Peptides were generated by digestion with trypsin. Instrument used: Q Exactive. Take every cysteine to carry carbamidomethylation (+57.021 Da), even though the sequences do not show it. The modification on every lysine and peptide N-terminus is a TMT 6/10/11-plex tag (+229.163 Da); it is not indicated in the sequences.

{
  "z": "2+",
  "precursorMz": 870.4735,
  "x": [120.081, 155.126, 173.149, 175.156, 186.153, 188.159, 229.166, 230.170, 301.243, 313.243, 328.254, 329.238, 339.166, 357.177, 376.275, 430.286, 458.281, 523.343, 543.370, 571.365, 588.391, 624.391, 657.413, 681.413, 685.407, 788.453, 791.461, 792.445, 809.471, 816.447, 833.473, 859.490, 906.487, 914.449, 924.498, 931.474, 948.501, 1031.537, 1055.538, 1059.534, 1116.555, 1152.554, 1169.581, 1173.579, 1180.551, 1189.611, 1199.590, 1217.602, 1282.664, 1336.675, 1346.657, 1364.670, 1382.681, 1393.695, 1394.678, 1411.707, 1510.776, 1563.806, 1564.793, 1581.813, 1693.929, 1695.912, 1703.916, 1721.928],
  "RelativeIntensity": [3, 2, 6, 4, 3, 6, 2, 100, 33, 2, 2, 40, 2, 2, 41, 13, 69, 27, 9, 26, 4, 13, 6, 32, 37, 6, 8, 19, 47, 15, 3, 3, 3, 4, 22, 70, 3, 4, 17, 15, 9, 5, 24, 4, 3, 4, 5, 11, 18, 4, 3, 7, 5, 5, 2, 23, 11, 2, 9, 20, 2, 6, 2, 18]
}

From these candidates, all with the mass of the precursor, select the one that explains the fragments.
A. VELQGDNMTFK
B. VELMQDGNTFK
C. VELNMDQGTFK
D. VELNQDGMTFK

The answer is C.

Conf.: 0.99
Peaks accounted for:
230.17: cleaved tag
931.47: b(6)
458.28: b(2)
809.47: y(5)
376.28: y(1)
329.24: b(1)
685.41: b(4)
301.24: a(1)
681.41: y(4)
523.34: y(2)
571.37: b(3)
1169.58: y(8)
1411.71: y(10)
924.50: y(6)
792.45: y(5)-NH3
1282.66: y(9)
1055.54: y(7)
816.45: b(5)
1059.53: b(7)
430.29: a(2)
624.39: y(3)
1217.60: b(9)
1116.56: b(8)
543.37: a(3)
791.46: y(5)-H2O
1364.67: b(10)
657.41: a(4)
788.45: a(5)
1199.59: b(9)-H2O
1393.70: y(10)-H2O
1152.55: y(8)-NH3
1031.54: a(7)
914.45: b(6)-NH3
1336.68: a(10)
1189.61: a(9)
1346.66: b(10)-H2O
120.08: Imm-F
906.49: y(6)-H2O
1394.68: y(10)-NH3
339.17: internal ELN-H2O
357.18: internal ELN